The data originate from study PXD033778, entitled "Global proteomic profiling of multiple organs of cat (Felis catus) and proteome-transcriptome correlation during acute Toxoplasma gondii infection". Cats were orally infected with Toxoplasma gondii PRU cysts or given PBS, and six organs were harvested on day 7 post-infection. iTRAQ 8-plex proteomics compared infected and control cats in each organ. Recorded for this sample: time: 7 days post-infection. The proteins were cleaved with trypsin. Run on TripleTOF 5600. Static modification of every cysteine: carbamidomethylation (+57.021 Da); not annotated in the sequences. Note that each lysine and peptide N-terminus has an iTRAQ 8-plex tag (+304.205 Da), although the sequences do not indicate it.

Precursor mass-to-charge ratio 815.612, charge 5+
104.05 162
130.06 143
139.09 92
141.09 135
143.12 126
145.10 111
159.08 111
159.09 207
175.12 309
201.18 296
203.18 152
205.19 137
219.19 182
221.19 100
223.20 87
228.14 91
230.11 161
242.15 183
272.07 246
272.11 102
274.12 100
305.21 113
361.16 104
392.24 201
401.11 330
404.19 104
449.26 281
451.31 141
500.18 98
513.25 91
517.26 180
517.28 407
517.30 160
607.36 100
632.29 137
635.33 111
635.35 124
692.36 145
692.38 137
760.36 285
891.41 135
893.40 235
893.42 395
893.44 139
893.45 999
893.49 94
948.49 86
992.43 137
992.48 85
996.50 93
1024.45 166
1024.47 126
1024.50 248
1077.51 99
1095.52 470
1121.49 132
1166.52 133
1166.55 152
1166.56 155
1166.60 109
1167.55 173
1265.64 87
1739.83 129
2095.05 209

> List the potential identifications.
SGWGSGGMAAVMTGALAGIGGIQGEKETMQDLNDR
Est. probability: 99%

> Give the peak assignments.
175.12  y1
404.19  y3
517.28  y4
632.29  y5
760.36  y6
891.41  y7
992.43  y8
1121.49  y9
1739.83  y12
2095.05  y16
893.45  y23+++
392.24  b1
449.26  b2
635.35  b3
692.36  b4
893.44  b7
1024.47  b8
1095.52  b9
1166.56  b10
1265.64  b11
1077.51  b9-H2O
996.50  a8
159.08  internal TG
228.14  internal LN
230.11  internal TGA
242.15  internal IQ
274.12  internal MAA
104.05  M immonium
159.09  W immonium

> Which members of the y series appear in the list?
y1, y3, y4, y5, y6, y7, y8, y9, y12, y16 and y23.